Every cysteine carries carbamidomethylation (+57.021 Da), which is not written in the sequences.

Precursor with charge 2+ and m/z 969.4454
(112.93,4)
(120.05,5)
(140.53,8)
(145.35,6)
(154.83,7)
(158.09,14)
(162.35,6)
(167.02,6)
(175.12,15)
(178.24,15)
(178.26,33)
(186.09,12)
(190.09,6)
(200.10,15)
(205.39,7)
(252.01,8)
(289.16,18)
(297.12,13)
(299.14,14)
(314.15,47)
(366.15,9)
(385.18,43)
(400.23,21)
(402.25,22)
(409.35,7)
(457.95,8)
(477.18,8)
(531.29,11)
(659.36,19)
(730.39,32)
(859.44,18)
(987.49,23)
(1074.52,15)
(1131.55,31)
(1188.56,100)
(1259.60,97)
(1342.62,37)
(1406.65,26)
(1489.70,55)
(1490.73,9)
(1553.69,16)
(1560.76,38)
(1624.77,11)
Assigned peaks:
mz,ion
175.12,y1
289.16,y2
402.25,y3
531.29,y4
659.36,y5
730.39,y6
859.44,y7
987.49,y8
1074.52,y9
1131.55,y10
1188.56,y11
1259.60,y12
1406.65,y13
1553.69,y14
1624.77,y15
186.09,b2
314.15,b3
385.18,b4
1560.76,y15-CH4SO
297.12,b3-NH3
158.09,a2
200.10,internal-AQ
366.15,internal-AFM(+15.99)
First choice: NAQAFM(+15.99)AGGSQEAQELNR 99%
Mods: oxidation on M6; Mass error: +3.4 ppm; Bond coverage: 16 of 17

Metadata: Sampled organism(s): Moorella thermoacetica ATCC 39073. Recorded for this sample: strain: ATCC 39073. The peptides result from digestion with trypsin. Instrument: Orbitrap Fusion Lumos, HCD.